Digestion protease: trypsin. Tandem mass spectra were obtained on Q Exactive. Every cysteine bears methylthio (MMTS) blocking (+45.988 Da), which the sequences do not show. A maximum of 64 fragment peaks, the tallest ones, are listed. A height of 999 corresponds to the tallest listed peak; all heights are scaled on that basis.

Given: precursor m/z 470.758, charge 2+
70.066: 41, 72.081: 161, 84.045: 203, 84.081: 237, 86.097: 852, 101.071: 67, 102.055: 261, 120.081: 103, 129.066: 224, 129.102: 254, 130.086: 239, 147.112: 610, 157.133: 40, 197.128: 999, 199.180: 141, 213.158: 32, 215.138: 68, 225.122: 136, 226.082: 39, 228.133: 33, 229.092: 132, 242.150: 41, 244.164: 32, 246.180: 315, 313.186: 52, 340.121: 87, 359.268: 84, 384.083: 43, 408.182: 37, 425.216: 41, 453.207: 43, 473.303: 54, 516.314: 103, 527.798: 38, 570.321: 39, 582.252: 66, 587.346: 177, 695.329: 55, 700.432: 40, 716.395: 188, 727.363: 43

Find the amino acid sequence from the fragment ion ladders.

For precursor m/z 470.758 and charge 2+: neutral mass 939.501 Da.

y ladder, starting at 19.018 for water plus a proton, read from the C-terminus:
y1 147.112: +128.094 = K
y2 246.180: +99.068 = V
y3 359.268: +113.088 = L/I
y4 473.303: +114.035 = N
y5 587.346: +114.043 = N
y6 716.395: +129.049 = E
MH+ minus the last y ion: 224.11 = residues not identified by this step

For the b series, read from the N-terminus and start from a proton (1.007):
b ion 225.122: +224.115 = residues not identified by this step
b ion 582.252: +357.130 = residues not identified by this step
b ion 695.329: +113.077 = L/I
Subtract the last b ion from the whole peptide (MH+, less water): 227.17 = a gap (could be K + V, in either order)

From these steps alone: [gap 224.115]ENNLVK. Read L as L or I.

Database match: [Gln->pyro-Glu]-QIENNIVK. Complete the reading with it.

- [Gln->pyro-Glu]-QI: calculated 224.116, observed 224.115
The peptide's calculated mass is 939.503 Da.

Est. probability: 0.99
Explained peaks: 147.112 = y1, 246.180 = y2, 359.268 = y3, 473.303 = y4, 587.346 = y5, 716.395 = y6, 225.122 = b2, 582.252 = b5, 695.329 = b6, 129.102 = y1-18, 130.086 = y1-17, 570.321 = y5-17, 84.045 = a1, 197.128 = a2, 213.158 = int(IV), 228.133 = int(NI), 229.092 = int(NN), 72.081 = imm(V), 84.081 = imm(K-17), 86.097 = imm(L/I), 101.071 = imm(Q), 102.055 = imm(E)